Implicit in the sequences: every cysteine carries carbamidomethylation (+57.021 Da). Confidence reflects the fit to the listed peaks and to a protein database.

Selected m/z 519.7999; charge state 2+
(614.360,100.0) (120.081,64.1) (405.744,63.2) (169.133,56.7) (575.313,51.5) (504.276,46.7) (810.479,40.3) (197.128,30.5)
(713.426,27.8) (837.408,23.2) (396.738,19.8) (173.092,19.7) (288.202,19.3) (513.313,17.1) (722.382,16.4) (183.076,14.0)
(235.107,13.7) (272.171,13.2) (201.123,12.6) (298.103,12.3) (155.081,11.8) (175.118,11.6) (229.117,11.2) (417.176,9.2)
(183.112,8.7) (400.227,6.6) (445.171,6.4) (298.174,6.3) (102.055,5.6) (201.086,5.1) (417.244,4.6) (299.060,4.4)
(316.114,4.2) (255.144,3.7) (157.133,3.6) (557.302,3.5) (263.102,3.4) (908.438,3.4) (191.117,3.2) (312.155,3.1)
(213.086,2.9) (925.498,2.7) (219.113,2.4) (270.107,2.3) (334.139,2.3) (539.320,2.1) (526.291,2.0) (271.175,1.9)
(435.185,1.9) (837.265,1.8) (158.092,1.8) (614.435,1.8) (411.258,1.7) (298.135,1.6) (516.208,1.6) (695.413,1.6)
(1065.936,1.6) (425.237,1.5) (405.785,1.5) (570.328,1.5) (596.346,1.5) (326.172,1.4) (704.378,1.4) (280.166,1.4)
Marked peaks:
m/z 175.118: y1 +R
m/z 272.171: y2 +P
m/z 400.227: y3 +Q
m/z 513.313: y4 +L
m/z 614.360: y5 +T
m/z 713.426: y6 +V
m/z 810.479: y7 +P
m/z 405.744: y7^2+
m/z 925.498: y8 +D
m/z 229.117: b2 +LD
m/z 326.172: b3 +P
m/z 425.237: b4 +V
m/z 526.291: b5 +T
m/z 158.092: y1-NH3
m/z 255.144: y2-NH3
m/z 596.346: y5-H2O
m/z 695.413: y6-H2O
m/z 396.738: y7-H2O^2+
m/z 201.123: a2
m/z 298.174: a3
m/z 169.133: int(PV-CO)
m/z 197.128: int(PV)
m/z 213.086: int(DP)
m/z 312.155: int(DPV)
m/z 411.258: int(PVTL)
m/z 539.320: int(PVTLQ)
Candidate: LDPVTLQPR
Chance of being right: 0.99
Monoisotopic mass: 1037.5869 Da
Precursor error: -1.6 ppm
Intensity explained: 54%
Backbone bonds with an ion: 8 of 8
Apparently also in the isolation window: EADFASELR, 2+, precursor 519.25. Ions: b2 201.086, y2 288.202, b3 316.114, y3 417.244, y4 504.276, y5 575.313, y6 722.382, y7 837.408, y8 908.438

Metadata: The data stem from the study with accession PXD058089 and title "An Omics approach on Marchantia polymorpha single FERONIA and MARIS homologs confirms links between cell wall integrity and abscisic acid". The sample material stems from Marchantia polymorpha. Recorded for this sample: run type: fraction series; material: thallus with rhizoids; pooled conditions: Tak-1, Tak-2, Mpfer-1, Mpmri-1; extract: strong cation exchange fractionation; fraction: SCX fraction 5. The protease used was trypsin. The peptide ions were fragmented by HCD; the mass spectrometer was Q Exactive Plus.